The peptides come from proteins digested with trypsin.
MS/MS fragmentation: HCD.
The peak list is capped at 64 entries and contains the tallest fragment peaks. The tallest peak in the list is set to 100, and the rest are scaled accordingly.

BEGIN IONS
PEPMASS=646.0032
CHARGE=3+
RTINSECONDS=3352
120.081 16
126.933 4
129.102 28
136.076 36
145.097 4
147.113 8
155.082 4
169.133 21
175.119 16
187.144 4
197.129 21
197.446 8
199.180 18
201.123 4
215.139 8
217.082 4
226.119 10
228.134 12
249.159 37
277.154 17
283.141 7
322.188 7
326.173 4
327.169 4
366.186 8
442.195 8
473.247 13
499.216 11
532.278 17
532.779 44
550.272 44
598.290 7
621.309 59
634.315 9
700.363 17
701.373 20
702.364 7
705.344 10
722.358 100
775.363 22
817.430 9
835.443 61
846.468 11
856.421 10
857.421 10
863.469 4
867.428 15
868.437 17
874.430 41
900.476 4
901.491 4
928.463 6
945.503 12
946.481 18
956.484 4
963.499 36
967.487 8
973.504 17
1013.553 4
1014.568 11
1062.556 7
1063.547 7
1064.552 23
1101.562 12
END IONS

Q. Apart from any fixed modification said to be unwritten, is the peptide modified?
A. No modifications to list.

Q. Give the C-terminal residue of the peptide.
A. Arginine (R)

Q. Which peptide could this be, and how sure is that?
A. LYGPQTDVVQLTANNFR (confidence 0.99)

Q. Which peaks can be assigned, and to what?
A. 722.358 y6; 835.443 y7; 621.309 y5; 550.272 y4; 874.430 b8; 249.159 a2; 963.499 y8; 136.076 imm(Y); 775.363 b7; 197.129 int(LT-H2O); 946.481 y8-NH3; 277.154 b2; 973.504 b9; 175.119 y1; 120.081 imm(F); 473.247 y8-H2O^2+; 228.134 int(VQ); 1101.562 b10; 945.503 a9; 857.421 b8-H2O iso1; 226.119 int(PQ); 856.421 b8-H2O; 817.430 y7-H2O; 442.195 int(PQTD); 215.139 int(LT); 322.188 y2; 283.141 int(GPQ); 217.082 int(TD); 327.169 int(PQT); 155.082 int(GP); 187.144 int(LT-CO)

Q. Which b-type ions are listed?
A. b2, b7, b8, b9 and b10.

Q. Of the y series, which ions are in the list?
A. y1, y2, y4, y5, y6, y7 and y8.

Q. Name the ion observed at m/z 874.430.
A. m/z 874.430 = b8; the first 8 residues (LYGPQTDV), charge 1+.